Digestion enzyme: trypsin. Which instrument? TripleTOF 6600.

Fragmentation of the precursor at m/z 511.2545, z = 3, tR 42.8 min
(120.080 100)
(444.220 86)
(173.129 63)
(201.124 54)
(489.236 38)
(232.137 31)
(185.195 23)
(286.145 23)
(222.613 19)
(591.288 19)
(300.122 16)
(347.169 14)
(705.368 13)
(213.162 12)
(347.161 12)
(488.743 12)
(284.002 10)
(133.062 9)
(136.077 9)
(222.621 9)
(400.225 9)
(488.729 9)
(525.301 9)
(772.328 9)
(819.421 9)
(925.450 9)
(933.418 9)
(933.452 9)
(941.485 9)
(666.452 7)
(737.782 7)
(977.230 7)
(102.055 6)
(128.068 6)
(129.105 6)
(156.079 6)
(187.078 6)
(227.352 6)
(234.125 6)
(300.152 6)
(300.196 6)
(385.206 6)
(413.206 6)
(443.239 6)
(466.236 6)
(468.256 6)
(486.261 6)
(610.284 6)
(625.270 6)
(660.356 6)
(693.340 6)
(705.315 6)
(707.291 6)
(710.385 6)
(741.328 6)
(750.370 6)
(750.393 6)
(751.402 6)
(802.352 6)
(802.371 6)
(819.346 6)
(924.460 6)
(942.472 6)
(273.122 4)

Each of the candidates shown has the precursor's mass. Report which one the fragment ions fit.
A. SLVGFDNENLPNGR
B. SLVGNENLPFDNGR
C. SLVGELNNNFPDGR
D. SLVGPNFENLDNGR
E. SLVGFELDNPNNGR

SLVGELNNNFPDGR, labeled C.

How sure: near certain
Peak labels:
immonium E 102.055
immonium F 120.080
a2 173.129
b2 201.124
LV internal 213.162
y4²⁺ 222.613
y2 232.137
VGE internal 286.145
GEL internal 300.152
b3 300.196
y3 347.169
y4 444.220
b5-H2O 468.256
b5 486.261
y5 591.288
y6 705.315
y7-NH3 802.352
y7 819.346
b9-NH3 924.460
y8 933.418
b9 941.485